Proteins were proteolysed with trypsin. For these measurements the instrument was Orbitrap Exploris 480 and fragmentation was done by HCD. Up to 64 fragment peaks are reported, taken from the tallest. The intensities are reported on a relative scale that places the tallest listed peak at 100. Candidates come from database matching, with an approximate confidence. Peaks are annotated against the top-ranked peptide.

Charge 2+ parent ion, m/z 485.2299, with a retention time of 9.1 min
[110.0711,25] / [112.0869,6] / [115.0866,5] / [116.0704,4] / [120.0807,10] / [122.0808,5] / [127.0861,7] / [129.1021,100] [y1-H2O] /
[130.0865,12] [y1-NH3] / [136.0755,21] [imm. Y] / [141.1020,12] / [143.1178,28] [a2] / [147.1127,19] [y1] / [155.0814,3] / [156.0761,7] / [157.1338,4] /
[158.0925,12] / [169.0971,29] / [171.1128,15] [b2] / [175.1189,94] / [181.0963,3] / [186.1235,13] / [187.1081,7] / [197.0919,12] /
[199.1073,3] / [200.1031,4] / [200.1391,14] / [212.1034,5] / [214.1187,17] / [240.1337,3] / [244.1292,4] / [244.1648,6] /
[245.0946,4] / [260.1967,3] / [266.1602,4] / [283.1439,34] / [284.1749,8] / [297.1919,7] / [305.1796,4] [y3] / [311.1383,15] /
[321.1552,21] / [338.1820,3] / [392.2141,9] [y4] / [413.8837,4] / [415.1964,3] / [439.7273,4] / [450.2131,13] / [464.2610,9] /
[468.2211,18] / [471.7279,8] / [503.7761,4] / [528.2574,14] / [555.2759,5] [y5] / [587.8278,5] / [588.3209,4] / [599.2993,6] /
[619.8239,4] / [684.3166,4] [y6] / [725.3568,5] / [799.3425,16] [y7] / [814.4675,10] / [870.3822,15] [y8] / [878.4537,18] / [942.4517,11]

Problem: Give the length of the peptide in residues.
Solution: 9 residues long.

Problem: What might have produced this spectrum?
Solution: VADEYSGTK, secure